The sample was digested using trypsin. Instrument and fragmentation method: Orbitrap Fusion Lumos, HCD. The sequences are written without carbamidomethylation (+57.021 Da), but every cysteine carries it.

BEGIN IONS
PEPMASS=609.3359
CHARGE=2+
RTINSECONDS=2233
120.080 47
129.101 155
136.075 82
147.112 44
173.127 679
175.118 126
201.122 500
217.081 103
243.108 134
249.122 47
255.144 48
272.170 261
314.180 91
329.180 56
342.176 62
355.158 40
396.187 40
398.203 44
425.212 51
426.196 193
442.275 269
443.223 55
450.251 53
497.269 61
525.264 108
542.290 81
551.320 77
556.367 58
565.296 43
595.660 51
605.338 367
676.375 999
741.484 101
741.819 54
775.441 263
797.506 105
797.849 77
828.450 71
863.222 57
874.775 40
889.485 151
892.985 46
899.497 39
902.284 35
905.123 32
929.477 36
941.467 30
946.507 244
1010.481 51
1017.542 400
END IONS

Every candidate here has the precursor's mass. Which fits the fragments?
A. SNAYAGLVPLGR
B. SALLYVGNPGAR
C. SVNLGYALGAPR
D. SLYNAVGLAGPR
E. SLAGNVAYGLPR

E. The counts of b and y ions that match are 2 for A, 2 for B, 3 for C, 6 for D and 12 for E.

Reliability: almost certain, 99%
Annotation: 175.118 (y1 +R), 272.170 (y2 +P), 442.275 (y4 +GL), 605.338 (y5 +Y), 676.375 (y6 +A), 775.441 (y7 +V), 889.485 (y8 +N), 1017.542 (y10 +AG), 201.122 (b2 +SL), 329.180 (b4 +AG), 443.223 (b5 +N), 542.290 (b6 +V), 255.144 (y2-NH3), 425.212 (b5-H2O), 426.196 (b5-NH3), 525.264 (b6-NH3), 173.127 (a2), 243.108 (internal-AGN), 342.176 (internal-AGNV), 136.075 (Y immonium)